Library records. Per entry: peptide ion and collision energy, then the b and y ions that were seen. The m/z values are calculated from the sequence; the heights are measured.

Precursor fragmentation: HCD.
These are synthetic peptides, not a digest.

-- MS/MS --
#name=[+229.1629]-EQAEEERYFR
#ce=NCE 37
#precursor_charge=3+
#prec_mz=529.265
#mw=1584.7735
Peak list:
175.119 [49] (y1)
321.180 [33] (y4 2+)
322.187 [17] (y2)
359.213 [24] (b1)
385.701 [100] (y5 2+)
450.222 [34] (y6 2+)
485.251 [34] (y3)
487.271 [55] (b2)
514.743 [3] (y7 2+)
550.262 [8] (y8 2+)
551.272 [24] (b7 2+)
558.308 [48] (b3)
614.291 [22] (y9 2+)
632.804 [9] (b8 2+)
641.352 [4] (y4)
687.351 [43] (b4)
706.338 [17] (b9 2+)
770.394 [3] (y5)
816.394 [28] (b5)
899.437 [1] (y6)
945.436 [6] (b6)
1099.517 [1] (y8)
1227.575 [2] (y9)

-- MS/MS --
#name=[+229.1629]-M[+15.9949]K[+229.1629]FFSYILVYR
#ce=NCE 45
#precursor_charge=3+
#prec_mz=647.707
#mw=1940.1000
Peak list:
175.119 [100] (y1)
338.182 [18] (y2)
367.735 [2] (b2 2+)
437.251 [13] (y3)
514.804 [7] (b4 2+)
550.335 [21] (y4)
558.320 [15] (b5 2+)
639.852 [10] (b6 2+)
663.419 [17] (y5)
782.958 [11] (y10 2+)
826.482 [18] (y6)
913.514 [25] (y7)
1060.583 [20] (y8)
1207.651 [18] (y9)

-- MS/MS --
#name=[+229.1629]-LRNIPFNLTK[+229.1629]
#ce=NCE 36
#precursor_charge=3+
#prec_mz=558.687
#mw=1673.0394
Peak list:
250.181 [13] (b2 2+)
295.707 [1] (y3 2+)
307.203 [38] (b3 2+)
343.254 [4] (b1)
363.745 [16] (b4 2+)
376.276 [45] (y1)
412.271 [32] (b5 2+)
474.789 [7] (y6 2+)
477.323 [100] (y2)
485.805 [27] (b6 2+)
499.355 [4] (b2)
542.827 [74] (b7 2+)
590.407 [42] (y3)
599.369 [18] (b8 2+)
613.398 [8] (b3)
649.893 [10] (b9 2+)
666.404 [4] (y9 2+)
704.450 [48] (y4)
726.482 [19] (b4)
823.535 [1] (b5)
851.519 [22] (y5)
948.572 [31] (y6)
970.604 [8] (b6)
1061.656 [4] (y7)
1084.646 [18] (b7)
1175.699 [2] (y8)
1197.731 [4] (b8)
1298.778 [3] (b9)

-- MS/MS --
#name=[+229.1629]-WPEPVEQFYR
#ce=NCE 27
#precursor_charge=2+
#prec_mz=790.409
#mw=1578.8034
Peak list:
175.119 [12] (y1)
416.250 [100] (b1)
469.740 [2] (y7 2+)
582.788 [3] (y9 2+)
613.309 [10] (y4)
642.345 [16] (b3)
838.466 [5] (b5)
938.473 [17] (y7)
967.509 [9] (b6)
1067.516 [2] (y8)
1095.567 [2] (b7)
1164.568 [84] (y9)
1242.636 [3] (b8)
1405.699 [3] (b9)

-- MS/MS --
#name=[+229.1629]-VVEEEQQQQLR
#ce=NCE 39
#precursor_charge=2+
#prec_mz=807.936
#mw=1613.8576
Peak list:
175.119 [59] (y1)
288.203 [11] (y2)
329.239 [100] (b1)
416.262 [8] (y3)
428.307 [34] (b2)
544.320 [6] (y4)
557.350 [25] (b3)
672.379 [4] (y5)
686.392 [21] (b4)
800.437 [14] (y6)
815.435 [20] (b5)
929.480 [9] (y7)
943.493 [11] (b6)
1058.522 [8] (y8)
1071.552 [6] (b7)
1187.565 [7] (y9)
1199.611 [2] (b8)
1286.634 [8] (y10)

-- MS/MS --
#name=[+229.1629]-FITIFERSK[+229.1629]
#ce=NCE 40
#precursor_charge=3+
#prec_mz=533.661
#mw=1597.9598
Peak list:
232.158 [2] (y2 2+)
310.208 [100] (y3 2+)
374.729 [12] (y4 2+)
376.276 [41] (y1)
377.239 [52] (b1)
448.264 [8] (y5 2+)
463.308 [86] (y2)
490.323 [40] (b2)
504.806 [9] (y6 2+)
555.329 [25] (y7 2+)
568.837 [18] (b7 2+)
591.370 [67] (b3)
611.871 [31] (y8 2+)
619.409 [4] (y3)
704.454 [37] (b4)
748.451 [1] (y4)
851.523 [12] (b5)
895.520 [5] (y5)
980.565 [8] (b6)
1008.604 [2] (y6)
1109.652 [4] (y7)
1222.736 [1] (y8)

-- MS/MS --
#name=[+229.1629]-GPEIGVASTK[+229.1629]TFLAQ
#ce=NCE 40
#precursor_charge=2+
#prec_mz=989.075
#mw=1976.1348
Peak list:
147.076 [7] (y1)
218.114 [6] (y2)
287.192 [48] (b1)
384.244 [6] (b2)
478.266 [1] (y4)
513.287 [100] (b3)
626.371 [28] (b4)
683.393 [44] (b5)
699.922 [20] (b10 2+)
750.445 [19] (b11 2+)
782.461 [26] (b6)
823.980 [17] (b12 2+)
853.498 [19] (b7)
880.522 [6] (b13 2+)
916.040 [2] (b14 2+)
936.572 [4] (y6)
940.530 [9] (b8)
1037.619 [2] (y7)
1041.578 [6] (b9)
1124.651 [2] (y8)
1195.688 [5] (y9)
1351.778 [3] (y11)
1464.862 [3] (y12)

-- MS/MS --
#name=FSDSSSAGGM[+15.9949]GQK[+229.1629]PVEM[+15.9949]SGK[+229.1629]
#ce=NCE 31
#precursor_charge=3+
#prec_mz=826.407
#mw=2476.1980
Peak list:
235.108 [17] (b2)
350.135 [19] (b3)
376.276 [10] (y1)
398.707 [4] (y5 2+)
433.297 [19] (y2)
437.167 [16] (b4)
496.768 [48] (y7 2+)
520.329 [37] (y3)
524.199 [5] (b5)
667.365 [32] (y4)
675.397 [54] (y8 2+)
682.268 [11] (b7)
739.289 [5] (b8)
739.426 [10] (y9 2+)
743.346 [22] (b13 2+)
767.937 [60] (y10 2+)
796.407 [40] (y5)
841.455 [16] (y11 2+)
869.965 [33] (y12 2+)
895.476 [8] (y6)
898.476 [100] (y13 2+)
933.995 [48] (y14 2+)
977.511 [48] (y15 2+)
992.528 [81] (y7)
1021.027 [20] (y16 2+)
1064.543 [13] (y17 2+)
1485.684 [8] (b13)

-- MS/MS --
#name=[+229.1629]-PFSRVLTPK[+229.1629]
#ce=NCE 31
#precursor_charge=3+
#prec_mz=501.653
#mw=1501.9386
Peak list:
237.168 [22] (y2 2+)
287.692 [5] (y3 2+)
359.216 [38] (b4 2+)
376.276 [23] (y1)
408.750 [6] (b5 2+)
465.292 [7] (b6 2+)
471.819 [5] (y6 2+)
473.328 [100] (y2)
515.816 [14] (b7 2+)
561.323 [6] (b3)
574.376 [26] (y3)
588.869 [7] (y8 2+)
687.460 [15] (y4)
786.529 [12] (y5)
1030.625 [4] (b7)

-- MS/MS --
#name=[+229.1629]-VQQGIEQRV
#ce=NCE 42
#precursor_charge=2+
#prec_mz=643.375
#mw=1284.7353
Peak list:
274.187 [10] (y2)
329.239 [61] (b1)
402.246 [77] (y3)
457.297 [50] (b2)
531.289 [5] (y4)
585.356 [44] (b3)
642.377 [100] (b4)
644.373 [5] (y5)
701.394 [16] (y6)
755.461 [51] (b5)
829.453 [16] (y7)
884.504 [45] (b6)
957.511 [41] (y8)
1012.562 [17] (b7)

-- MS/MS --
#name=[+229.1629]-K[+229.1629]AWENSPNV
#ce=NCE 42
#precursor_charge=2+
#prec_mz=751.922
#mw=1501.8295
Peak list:
232.129 [28] (y2)
329.182 [40] (y3)
487.297 [79] (b4 2+)
544.319 [100] (b5 2+)
587.428 [58] (b1)
587.835 [32] (b6 2+)
636.361 [4] (b7 2+)
658.465 [34] (b2)
693.383 [11] (b8 2+)
844.545 [16] (b3)
973.587 [20] (b4)
1087.630 [35] (b5)
1174.662 [6] (b6)

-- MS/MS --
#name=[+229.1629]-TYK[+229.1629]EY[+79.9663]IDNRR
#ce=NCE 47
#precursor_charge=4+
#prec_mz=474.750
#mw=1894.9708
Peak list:
175.119 [56] (y1)
223.135 [100] (y3 2+)
280.649 [6] (y4 2+)
331.220 [26] (y2)
337.191 [3] (y5 2+)
426.273 [20] (b3 2+)
445.263 [4] (y3)
458.705 [1] (y6 2+)
490.794 [25] (b4 2+)
494.281 [10] (b2)
560.290 [1] (y4)
612.309 [2] (b5 2+)

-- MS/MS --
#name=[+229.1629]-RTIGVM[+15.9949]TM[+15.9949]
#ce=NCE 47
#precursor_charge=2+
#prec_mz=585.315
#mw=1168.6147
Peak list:
166.053 [100] (y1)
267.101 [39] (y2)
329.216 [93] (b4 2+)
378.750 [87] (b5 2+)
386.271 [22] (b1)
452.268 [23] (b6 2+)
487.319 [20] (b2)
600.403 [23] (b3)
657.424 [85] (b4)
756.493 [75] (b5)

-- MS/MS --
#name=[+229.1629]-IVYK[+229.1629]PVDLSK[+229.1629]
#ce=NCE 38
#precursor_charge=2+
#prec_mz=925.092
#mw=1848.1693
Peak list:
343.254 [58] (b1)
376.276 [53] (y1)
442.323 [48] (b2)
463.308 [23] (y2)
576.392 [64] (y3)
605.386 [30] (b3)
622.903 [8] (y7 2+)
637.400 [20] (b7 2+)
691.419 [15] (y4)
704.434 [14] (y8 2+)
753.968 [13] (y9 2+)
790.487 [7] (y5)
887.540 [100] (y6)
962.644 [54] (b4)
1158.765 [9] (b6)
1244.798 [10] (y7)
1273.792 [26] (b7)